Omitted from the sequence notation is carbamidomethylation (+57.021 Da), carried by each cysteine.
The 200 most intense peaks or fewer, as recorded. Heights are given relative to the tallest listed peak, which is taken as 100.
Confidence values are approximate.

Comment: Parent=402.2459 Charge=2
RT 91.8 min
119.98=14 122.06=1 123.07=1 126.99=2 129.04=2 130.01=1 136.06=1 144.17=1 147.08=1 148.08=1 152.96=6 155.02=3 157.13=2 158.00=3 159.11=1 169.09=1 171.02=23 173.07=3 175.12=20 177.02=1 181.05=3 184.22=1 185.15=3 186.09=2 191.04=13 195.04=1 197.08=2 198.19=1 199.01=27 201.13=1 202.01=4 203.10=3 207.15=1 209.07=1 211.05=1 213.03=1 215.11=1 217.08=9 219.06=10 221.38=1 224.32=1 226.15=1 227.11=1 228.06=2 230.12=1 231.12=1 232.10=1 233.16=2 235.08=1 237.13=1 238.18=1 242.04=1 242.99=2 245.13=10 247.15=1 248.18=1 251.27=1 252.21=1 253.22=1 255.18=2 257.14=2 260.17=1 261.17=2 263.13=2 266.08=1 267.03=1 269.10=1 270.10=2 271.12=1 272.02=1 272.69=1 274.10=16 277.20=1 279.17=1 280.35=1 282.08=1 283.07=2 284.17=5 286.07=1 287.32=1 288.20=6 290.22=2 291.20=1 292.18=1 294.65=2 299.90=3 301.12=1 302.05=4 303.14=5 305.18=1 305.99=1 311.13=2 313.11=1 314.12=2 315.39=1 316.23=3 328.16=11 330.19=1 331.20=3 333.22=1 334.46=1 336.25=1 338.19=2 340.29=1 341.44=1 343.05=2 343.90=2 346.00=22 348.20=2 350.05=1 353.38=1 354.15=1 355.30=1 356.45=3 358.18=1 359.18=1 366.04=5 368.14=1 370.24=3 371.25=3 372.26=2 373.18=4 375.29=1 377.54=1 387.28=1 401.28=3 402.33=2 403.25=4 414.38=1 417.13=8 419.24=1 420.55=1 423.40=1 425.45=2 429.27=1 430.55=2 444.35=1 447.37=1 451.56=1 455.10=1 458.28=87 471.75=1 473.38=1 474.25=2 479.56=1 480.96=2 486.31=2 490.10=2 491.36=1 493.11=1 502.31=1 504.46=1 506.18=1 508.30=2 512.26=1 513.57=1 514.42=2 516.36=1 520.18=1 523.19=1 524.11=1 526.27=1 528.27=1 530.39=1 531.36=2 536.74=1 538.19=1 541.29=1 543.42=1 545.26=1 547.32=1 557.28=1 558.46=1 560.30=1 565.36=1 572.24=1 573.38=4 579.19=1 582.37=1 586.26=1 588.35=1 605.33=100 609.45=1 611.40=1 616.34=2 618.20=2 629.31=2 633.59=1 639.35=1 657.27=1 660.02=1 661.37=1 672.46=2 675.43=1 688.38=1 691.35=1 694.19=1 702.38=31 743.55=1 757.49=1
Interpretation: TPFALVR
Confidence: firm, 99%
Monoisotopic mass: 802.4701 Da
Precursor error: +8.9 ppm
Bonds covered: 6 of 6
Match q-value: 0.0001
Organism: Leishmania donovani
Measured neutral mass: 802.477 Da
Assignments: 605.33 [y5], 458.28 [y4], 702.38 [y6], 199.01 [b2], 171.02 [a2], 346.00 [b3], 175.12 [y1], 274.10 [y2], 119.98 [imm F], 328.16 [b3-H2O], 417.13 [b4], 303.14 [y5 2+], 158.00 [y1-NH3], 181.05 [b2-H2O], 370.24 [y3-NH3]

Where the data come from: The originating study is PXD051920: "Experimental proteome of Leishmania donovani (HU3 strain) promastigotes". The biological material was derived from Leishmania donovani. Sample conditions: strain: HU3; material: promastigote cells; time: mid-logarithmic growth phase; medium: RPMI with 10% fetal bovine serum and hemin. Proteolytic enzyme: trypsin. Measurements were performed with LTQ Orbitrap Velos as the instrument. Fragment m/z values are accurate only to about 0.5.